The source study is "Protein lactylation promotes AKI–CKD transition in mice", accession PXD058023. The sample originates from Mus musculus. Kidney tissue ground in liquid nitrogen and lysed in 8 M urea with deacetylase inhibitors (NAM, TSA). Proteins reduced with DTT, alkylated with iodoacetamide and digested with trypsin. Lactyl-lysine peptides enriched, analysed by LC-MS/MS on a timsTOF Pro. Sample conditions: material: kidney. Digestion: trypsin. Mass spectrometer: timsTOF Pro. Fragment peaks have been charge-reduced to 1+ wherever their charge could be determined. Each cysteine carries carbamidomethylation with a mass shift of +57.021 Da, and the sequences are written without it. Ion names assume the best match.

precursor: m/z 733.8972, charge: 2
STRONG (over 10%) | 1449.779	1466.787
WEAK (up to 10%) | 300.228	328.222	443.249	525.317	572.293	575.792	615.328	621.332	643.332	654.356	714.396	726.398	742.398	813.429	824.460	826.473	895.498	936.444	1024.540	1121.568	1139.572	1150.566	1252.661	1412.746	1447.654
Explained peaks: 525.317 is y5, 654.356 is y6 +E, 824.460 is y8 +VA, 895.498 is y9 +A, 1024.540 is y10 +E, 1139.572 is y11 +D, 1252.661 is y12 +L, 328.222 is b2 +K[hydroxyisobutyryl]L, 443.249 is b3 +D, 572.293 is b4 +E, 643.332 is b5 +A, 742.398 is b6 +V, 813.429 is b7 +A, 1150.566 is b10 +EAH, 575.792 is b10 2+, 1121.568 is y11-H2O, 300.228 is a2, 1466.787 is precursor
Matches:
1. K[hydroxyisobutyryl]LDEAVAEAHLGK, probability 0.90
Formula: C64H107N17O22; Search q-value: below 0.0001